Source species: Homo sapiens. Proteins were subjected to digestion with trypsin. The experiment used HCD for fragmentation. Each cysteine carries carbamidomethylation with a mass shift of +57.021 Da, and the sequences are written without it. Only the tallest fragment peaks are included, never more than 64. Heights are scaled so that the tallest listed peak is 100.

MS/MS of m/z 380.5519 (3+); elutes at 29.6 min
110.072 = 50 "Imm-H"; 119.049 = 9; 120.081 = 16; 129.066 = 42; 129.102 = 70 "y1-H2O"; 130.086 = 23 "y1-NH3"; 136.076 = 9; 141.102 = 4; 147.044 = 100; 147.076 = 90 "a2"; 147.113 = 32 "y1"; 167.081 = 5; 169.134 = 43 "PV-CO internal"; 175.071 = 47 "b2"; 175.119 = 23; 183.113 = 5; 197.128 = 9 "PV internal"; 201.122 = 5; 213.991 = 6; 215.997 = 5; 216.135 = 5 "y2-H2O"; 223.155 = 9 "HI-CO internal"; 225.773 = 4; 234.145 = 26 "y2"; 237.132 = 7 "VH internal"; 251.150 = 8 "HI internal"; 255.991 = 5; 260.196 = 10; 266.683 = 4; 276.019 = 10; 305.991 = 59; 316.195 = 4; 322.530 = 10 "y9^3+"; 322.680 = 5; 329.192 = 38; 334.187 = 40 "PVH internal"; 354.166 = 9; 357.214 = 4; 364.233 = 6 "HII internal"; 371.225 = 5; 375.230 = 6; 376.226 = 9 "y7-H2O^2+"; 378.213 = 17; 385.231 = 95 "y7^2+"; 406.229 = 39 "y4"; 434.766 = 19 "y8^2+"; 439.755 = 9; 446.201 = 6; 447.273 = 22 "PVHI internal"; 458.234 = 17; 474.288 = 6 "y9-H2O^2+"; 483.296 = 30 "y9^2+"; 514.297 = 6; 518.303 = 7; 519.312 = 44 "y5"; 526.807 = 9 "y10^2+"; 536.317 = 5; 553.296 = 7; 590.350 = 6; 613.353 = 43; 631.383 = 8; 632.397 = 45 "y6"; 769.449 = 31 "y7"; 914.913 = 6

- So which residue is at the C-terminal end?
  K = lysine.

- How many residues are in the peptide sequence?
  A total of 11 residues.

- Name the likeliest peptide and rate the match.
  SSPVHIIATSK
How sure: almost certain, 99%